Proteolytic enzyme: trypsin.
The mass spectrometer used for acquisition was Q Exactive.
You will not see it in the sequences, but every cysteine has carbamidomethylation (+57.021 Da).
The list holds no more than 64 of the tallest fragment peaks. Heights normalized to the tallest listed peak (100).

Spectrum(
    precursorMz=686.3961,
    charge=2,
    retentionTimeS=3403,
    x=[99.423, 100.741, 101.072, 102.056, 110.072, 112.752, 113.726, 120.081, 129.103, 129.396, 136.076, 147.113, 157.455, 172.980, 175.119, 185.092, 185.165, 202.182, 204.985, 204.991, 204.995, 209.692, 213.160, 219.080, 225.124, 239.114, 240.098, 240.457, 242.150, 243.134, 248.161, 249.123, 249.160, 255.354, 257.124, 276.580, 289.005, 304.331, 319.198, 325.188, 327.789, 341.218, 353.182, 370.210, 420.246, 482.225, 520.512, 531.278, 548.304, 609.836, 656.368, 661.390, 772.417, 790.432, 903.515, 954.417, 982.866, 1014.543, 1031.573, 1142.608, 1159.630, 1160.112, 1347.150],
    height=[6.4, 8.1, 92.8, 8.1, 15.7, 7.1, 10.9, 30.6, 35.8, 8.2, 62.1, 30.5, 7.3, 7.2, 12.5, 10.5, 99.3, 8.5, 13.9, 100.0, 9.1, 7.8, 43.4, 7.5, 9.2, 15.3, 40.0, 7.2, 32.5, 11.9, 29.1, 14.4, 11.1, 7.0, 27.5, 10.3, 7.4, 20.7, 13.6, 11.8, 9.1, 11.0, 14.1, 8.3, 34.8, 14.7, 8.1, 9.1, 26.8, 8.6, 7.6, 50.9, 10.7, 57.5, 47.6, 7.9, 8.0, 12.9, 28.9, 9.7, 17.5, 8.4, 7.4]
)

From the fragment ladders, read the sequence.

Precursor record: m/z 686.3961 | charge 2+ | neutral mass 1370.778 Da.

The y ladder begins at 19.018 (water plus a proton) and is read from the C-terminus:
y1 147.113: +128.095 = K
y2 248.161: +101.048 = T
y3 319.198: +71.037 = A
y4 420.246: +101.048 = T
y5 548.304: +128.058 = Q
y6 661.390: +113.086 = L/I
y7 790.432: +129.042 = E
y8 903.515: +113.083 = L/I
y9 1031.573: +128.058 = Q
y10 1159.630: +128.057 = Q
Intact peptide (MH+) less the final y ion: 212.15 = a gap, perhaps L/I + V

b series read N-terminus first; origin at a proton (1.007):
b2 213.160: +212.153 = a gap, perhaps L/I + V
b3 341.218: +128.058 = Q

Sequence with mass gaps: [212.153 Da]QQLELQTATK. Leu and Ile weigh the same, so both are written L.

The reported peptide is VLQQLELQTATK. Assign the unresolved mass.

VL accounts for the 212.153 gap (calc. 212.152).
Whole peptide: calculated 1370.777 Da, measured 1370.778.

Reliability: 0.99
Assigned peaks:
101.072  Q immonium
102.056  E immonium
129.103  y(1)-H2O
147.113  y(1)
185.165  a(2)
213.160  b(2)
225.124  int. LE-H2O
242.150  int. LQ
243.134  int. LE
248.161  y(2)
257.124  int. QQ
319.198  y(3)
341.218  b(3)
370.210  int. LQQ
420.246  y(4)
531.278  y(5)-NH3
548.304  y(5)
661.390  y(6)
772.417  y(7)-H2O
790.432  y(7)
903.515  y(8)
1014.543  y(9)-NH3
1031.573  y(9)
1142.608  y(10)-NH3
1159.630  y(10)